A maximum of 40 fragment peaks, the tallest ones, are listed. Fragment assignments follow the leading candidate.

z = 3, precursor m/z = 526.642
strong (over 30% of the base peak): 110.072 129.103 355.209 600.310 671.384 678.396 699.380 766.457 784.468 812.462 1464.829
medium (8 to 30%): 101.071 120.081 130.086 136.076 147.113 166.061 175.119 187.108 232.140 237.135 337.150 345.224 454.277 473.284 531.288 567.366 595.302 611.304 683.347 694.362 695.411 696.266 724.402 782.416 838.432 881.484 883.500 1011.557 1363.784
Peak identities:
147.113 y1+
355.209 y3+
454.277 y4+
567.366 y5+
766.457 y7+
1363.784 y12+
1464.829 y13+
600.310 b5+
699.380 b6+
812.462 b7+
883.500 b8+
1011.557 b9+
129.103 y1-H2O+
130.086 y1-NH3+
678.396 y6-NH3+
724.402 y13-NH3++
671.384 a6+
784.468 a7+
237.135 internal VH
101.071 imm(Q)
110.072 imm(H)
Best candidate: ITNRDVIAQIVHAK
Estimated confidence: 99%
Could also be: none in contention
Modifications: none; Backbone bonds with an ion: 10 of 13; Protein's organism: Trypanosoma brucei; Precursor neutral mass: 1576.904 Da

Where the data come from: Sample from Trypanosoma brucei. The sample: material: cells; time: bloodstream form. Proteins were subjected to digestion with trypsin. MS used: Q Exactive. The peak lists were processed by MaxQuant, which moves fragments of known charge to their 1+ m/z.